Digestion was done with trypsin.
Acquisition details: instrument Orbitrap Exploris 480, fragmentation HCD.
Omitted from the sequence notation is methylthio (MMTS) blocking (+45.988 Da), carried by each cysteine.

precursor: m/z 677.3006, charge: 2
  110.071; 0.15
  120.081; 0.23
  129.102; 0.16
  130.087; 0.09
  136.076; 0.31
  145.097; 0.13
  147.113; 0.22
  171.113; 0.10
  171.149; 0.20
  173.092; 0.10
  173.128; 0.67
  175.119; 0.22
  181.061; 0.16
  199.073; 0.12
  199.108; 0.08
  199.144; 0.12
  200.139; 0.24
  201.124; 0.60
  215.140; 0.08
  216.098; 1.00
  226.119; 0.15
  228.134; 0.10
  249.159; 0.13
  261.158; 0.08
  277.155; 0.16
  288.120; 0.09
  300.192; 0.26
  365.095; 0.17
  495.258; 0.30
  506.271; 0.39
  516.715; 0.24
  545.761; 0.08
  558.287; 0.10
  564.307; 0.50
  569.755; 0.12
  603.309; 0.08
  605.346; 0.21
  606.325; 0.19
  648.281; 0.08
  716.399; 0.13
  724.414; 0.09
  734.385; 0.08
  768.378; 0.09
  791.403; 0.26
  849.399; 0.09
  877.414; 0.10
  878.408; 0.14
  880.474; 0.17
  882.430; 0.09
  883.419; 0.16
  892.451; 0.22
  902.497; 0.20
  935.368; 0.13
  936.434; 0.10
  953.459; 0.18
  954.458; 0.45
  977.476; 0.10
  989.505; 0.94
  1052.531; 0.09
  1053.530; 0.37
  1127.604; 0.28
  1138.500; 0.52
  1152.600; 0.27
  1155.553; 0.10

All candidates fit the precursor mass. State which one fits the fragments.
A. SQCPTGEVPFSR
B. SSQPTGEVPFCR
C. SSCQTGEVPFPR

Answer: A
Matches (b and y ions) = 12 for A, 2 for B and 2 for C.

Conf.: near certain, 99%
Matched peaks: 175.119 = y1, 506.271 = y4, 605.346 = y5, 734.385 = y6, 791.403 = y7, 892.451 = y8, 989.505 = y9, 495.258 = y9++, 1138.500 = y10, 569.755 = y10++, 216.098 = b2, 365.095 = b3, 199.073 = b2-NH3, 288.120 = int(TGE), 120.081 = F immonium